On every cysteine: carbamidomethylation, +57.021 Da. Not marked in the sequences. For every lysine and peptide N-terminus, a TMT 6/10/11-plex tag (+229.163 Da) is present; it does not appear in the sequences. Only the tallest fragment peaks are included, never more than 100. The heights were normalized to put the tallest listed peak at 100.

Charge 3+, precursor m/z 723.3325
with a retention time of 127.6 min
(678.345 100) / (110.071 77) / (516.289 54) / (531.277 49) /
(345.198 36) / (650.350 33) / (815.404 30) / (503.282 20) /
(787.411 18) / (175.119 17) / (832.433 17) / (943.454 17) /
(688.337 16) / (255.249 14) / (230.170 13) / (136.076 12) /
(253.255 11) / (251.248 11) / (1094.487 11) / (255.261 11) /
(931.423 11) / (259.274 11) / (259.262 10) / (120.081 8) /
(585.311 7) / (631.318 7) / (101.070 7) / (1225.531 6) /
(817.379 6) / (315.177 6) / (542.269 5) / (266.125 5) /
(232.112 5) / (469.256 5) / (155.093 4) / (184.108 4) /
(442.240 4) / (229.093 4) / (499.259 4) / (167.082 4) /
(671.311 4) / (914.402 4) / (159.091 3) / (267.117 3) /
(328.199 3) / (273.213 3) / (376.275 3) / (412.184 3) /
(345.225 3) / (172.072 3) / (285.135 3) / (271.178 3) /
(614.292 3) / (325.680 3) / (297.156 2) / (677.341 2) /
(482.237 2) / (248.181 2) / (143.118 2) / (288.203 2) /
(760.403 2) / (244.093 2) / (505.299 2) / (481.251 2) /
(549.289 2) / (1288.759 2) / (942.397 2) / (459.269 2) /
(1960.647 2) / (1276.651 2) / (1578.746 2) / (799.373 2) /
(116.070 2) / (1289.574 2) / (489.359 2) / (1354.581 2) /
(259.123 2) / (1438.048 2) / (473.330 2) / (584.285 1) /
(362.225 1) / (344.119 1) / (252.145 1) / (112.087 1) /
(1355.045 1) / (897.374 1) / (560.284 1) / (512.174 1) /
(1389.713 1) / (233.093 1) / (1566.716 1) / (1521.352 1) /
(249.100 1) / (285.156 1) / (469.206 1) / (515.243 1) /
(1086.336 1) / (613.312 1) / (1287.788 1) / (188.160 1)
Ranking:
- DWFHQMYNEGN[+0.9840]GNGLR [very high, 99%]
Precursor error: +0.6 ppm
Bond coverage: 15 of 15
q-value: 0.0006
From protein: Uncharacterized protein (MGAL_10B021921, A0A8B6EXQ9)
Position in protein: 155-170
Marked peaks: Q immonium = 101.070, H immonium = 110.071, R-NH3 immonium = 112.087, F immonium = 120.081, Y immonium = 136.076, W immonium = 159.091, internal GN = 172.072, y1 = 175.119, internal GNG = 229.093, cleaved tag = 230.170, internal NE = 244.093, internal HQ = 266.125, y2-NH3 = 271.178, internal FH = 285.135, internal NGL = 285.156, y2 = 288.203, y3-NH3 = 328.199, internal GN[+0.9840]GN = 344.119, b1 = 345.198, y3 = 345.225, y4-NH3 = 442.240, y4 = 459.269, y5-NH3 = 499.259, a2 = 503.282, y5 = 516.289, b2 = 531.277, y6-NH3 = 614.292, y6 = 631.318, a3 = 650.350, y7-NH3 = 671.311, b3 = 678.345, y7 = 688.337, a4 = 787.411, y8-H2O = 799.373, b4 = 815.404, y8 = 817.379, y9-NH3 = 914.402, y9 = 931.423, y10 = 1094.487, y11 = 1225.531

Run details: The sample was taken from Mytilus galloprovincialis. Recorded for this sample: material: oocytes; multiplexed conditions: seawater control, DMSO 1.5 M, ethylene glycol 1.5 M, each cryoprotectant with flash freezing or monitored slow freezing; fraction: 4. Enzyme used for proteolysis: trypsin. The instrument was LTQ Orbitrap Elite.